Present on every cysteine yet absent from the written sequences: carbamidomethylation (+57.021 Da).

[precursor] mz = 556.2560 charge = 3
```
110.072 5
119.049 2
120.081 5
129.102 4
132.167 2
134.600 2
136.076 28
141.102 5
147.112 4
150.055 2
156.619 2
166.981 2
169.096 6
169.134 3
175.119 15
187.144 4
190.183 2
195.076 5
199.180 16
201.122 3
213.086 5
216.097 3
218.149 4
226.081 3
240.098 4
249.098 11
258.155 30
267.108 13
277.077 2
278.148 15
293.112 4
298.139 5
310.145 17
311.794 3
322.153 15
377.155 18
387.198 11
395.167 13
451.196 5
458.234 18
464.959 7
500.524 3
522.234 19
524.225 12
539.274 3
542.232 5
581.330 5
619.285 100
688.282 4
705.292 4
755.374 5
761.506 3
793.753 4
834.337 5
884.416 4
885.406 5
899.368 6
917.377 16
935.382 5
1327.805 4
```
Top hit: EHQFYETLPAEM[Oxidation]R
ID confidence: very strong, 99%
Mods: oxidation on M12
Chemical formula: C73H107N19O24S
Theoretical neutral mass: 1665.7457 Da
Explained intensity: 76%
Backbone bonds with an ion: 11 of 12
Protein match: Inositol hexakisphosphate kinase 2 (IP6K2, Q9UHH9)
Position in protein: 48-60
Species: Homo sapiens
Peak labels:
m/z 110.072: Imm-H
m/z 120.081: Imm-F
m/z 136.076: Imm-Y
m/z 141.102: internal PA-CO
m/z 169.096: internal PA
m/z 175.119: y1
m/z 249.098: b2-H2O
m/z 258.155: y2-CH4SO
m/z 267.108: b2
m/z 278.148: y5-CH4SO^2
m/z 293.112: internal YE
m/z 298.139: internal PAE
m/z 310.145: y5^2
m/z 322.153: y2
m/z 377.155: b3-H2O
m/z 387.198: y3-CH4SO
m/z 395.167: b3
m/z 451.196: y3
m/z 458.234: y4-CH4SO
m/z 522.234: y4
m/z 524.225: b4-H2O
m/z 542.232: b4
m/z 619.285: y5
m/z 705.292: b5
m/z 834.337: b6
m/z 917.377: b7-H2O
m/z 935.382: b7

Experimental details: The origin of the sample is Homo sapiens. Digestion protease: trypsin. These are HCD spectra.